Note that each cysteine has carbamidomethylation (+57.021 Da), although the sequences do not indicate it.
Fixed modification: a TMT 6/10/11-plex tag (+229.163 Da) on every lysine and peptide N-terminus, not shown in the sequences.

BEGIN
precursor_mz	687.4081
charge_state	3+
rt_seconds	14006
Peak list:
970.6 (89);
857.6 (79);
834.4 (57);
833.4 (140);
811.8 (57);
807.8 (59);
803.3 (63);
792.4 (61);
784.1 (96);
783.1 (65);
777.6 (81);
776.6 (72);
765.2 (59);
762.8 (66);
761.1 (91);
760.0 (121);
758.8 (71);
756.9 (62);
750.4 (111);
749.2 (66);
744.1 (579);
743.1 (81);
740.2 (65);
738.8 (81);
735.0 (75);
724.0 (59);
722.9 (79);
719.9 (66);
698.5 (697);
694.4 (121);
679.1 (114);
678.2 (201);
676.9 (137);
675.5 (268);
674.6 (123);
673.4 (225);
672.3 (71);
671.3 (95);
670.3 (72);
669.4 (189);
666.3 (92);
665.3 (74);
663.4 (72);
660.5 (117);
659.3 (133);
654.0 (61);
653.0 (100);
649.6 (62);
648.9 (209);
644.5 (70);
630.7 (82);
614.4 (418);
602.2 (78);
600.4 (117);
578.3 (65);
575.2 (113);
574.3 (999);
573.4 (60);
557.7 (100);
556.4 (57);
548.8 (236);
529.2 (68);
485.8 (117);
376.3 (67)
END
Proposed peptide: STLLNVLSGLCVPTK, probability 99%
Elemental formula: C86[13C]8H164N20[15N]2O26S; Theoretical neutral mass: 2059.2117 Da; Matched intensity: 38%; Measured neutral mass: 2059.202 Da; Order taken from the database: S1-L4, N5-V6, S8-G9, P13-T14
Identified fragments: y1 (376.3); y3 (574.3); y4 (673.4); y5 (833.4); b4 (644.5); b6 (857.6); b7 (970.6); b7^2 (485.8); b9^2 (557.7); b10^2 (614.4); b11^2 (694.4); b12^2 (744.1); y3-H2O (556.4); y3 iso1 (575.2); y5 iso1 (834.4)

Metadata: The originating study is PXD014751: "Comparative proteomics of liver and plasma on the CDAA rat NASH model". Source organism: Rattus norvegicus. Recorded for this sample: strain: Han Wistar (RjHan:WI); time: 12 weeks on diet; diet: CDAA and CSAA animals mixed in one TMT plex. Enzymatic digestion was performed using trypsin. MS/MS on Orbitrap Fusion Lumos, fragmentation by CID. Fragment m/z values are accurate only to about 0.5.